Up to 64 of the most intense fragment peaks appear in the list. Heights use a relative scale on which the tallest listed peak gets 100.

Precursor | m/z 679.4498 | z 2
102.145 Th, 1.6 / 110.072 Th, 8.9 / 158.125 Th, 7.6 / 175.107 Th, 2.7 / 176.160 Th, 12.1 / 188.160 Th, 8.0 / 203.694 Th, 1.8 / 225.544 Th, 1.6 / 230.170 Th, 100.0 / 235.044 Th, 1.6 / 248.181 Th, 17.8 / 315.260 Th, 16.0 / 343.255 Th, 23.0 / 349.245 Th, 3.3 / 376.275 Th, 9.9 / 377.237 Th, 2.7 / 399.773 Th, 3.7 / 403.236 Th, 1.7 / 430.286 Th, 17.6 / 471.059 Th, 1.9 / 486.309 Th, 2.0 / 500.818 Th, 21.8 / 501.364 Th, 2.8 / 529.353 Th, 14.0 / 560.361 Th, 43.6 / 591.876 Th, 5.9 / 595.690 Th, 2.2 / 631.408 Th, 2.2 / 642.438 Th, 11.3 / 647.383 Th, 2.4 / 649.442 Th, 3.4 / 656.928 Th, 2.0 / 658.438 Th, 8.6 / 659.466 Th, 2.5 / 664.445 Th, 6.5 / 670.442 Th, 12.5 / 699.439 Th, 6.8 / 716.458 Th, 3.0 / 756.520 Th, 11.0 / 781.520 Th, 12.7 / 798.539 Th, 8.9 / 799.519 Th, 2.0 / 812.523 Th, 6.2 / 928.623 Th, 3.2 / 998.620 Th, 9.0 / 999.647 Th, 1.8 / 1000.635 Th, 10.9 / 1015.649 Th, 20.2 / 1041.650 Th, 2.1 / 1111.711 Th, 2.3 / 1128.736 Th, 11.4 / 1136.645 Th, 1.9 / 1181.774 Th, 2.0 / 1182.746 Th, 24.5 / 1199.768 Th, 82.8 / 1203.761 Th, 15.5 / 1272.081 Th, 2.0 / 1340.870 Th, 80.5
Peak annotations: y1 (376.275) | y3 (560.361) | y4 (716.458) | y6 (928.623) | y7 (1015.649) | b1 (343.255) | b2 (430.286) | b3 (529.353) | b4 (642.438) | b5 (798.539) | b5 2+ (399.773) | y4-NH3 (699.439) | y5-NH3 (812.523) | y7-NH3 (998.620) | b5-NH3 (781.520) | a1 (315.260) | a3 (501.364) | precursor-H2O 2+ (670.442) | tag ion (230.170)
Top hit: [TMT6plex]-ISVIRPSK[TMT6plex]
How sure: very strong
Modified residues: a TMT 6/10/11-plex tag on the N-terminus and a TMT 6/10/11-plex tag on K8
Mass error: -0.6 ppm
Share of listed intensity explained: 46%
Bond coverage: 6 of 7
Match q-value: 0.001
Protein: Complement factor B (CFB, P00751)

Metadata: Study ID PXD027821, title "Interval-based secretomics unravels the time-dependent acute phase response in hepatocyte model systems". The biological source of the sample is Homo sapiens. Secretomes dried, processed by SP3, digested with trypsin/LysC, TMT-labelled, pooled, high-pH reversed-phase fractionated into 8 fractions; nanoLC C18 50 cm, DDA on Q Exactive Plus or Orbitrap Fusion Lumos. Conditions of this sample: material: secretome (cell culture supernatant). Proteins were cut into peptides with trypsin.